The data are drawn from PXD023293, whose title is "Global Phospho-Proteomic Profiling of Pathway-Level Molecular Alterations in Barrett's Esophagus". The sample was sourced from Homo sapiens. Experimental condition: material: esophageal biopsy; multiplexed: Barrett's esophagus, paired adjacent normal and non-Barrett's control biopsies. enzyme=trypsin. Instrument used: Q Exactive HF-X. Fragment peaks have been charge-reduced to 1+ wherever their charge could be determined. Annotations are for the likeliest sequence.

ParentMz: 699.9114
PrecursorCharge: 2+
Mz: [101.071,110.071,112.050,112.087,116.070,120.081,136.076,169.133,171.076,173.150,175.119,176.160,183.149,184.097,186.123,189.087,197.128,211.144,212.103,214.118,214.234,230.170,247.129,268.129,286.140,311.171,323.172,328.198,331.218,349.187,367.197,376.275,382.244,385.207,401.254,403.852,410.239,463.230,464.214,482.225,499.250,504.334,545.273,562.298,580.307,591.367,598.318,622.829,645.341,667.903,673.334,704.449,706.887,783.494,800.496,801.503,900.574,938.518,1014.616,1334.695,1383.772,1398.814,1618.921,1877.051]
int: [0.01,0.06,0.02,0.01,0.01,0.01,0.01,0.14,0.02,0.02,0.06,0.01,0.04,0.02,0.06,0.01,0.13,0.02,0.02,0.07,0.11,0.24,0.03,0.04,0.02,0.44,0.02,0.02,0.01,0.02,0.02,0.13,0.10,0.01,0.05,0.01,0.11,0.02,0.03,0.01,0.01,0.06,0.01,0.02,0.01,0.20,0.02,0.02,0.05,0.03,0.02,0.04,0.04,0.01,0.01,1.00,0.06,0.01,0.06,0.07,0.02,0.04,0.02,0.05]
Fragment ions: {"y1 +K[+229.1629]": 376.28, "y2 +Q": 504.33, "y3 +S": 591.37, "y4 +I": 704.45, "y5 +P": 801.50, "y5^2+": 401.25, "y6 +V": 900.57, "y7 +N": 1014.62, "b2 +ST": 189.09, "b3 +P": 286.14, "b4 +V": 385.21, "b5 +N": 499.25, "b6 +V": 598.32, "y5-18": 783.49, "b2-18": 171.08, "b3-18": 268.13, "b4-18": 367.20, "b5-17": 482.23, "b6-18": 580.31, "precursor": 1398.81, "internal PV-28": 169.13, "internal PI-28": 183.15, "internal VN-28": 186.12, "internal PV": 197.13, "internal PI": 211.14, "internal VN": 214.12, "internal PVN": 311.17, "internal PVNV": 410.24, "imm(Q)": 101.07, "cleaved tag": 230.17}
Candidates, best first:
1) STPVNVPISQK[+229.1629]	99%
Theoretical neutral mass: 1397.8081 Da; Mass error: +0.1 ppm; Cleavages seen: 9 of 10; Protein match: Programmed cell death 6-interacting protein (PDCD6IP, Q8WUM4)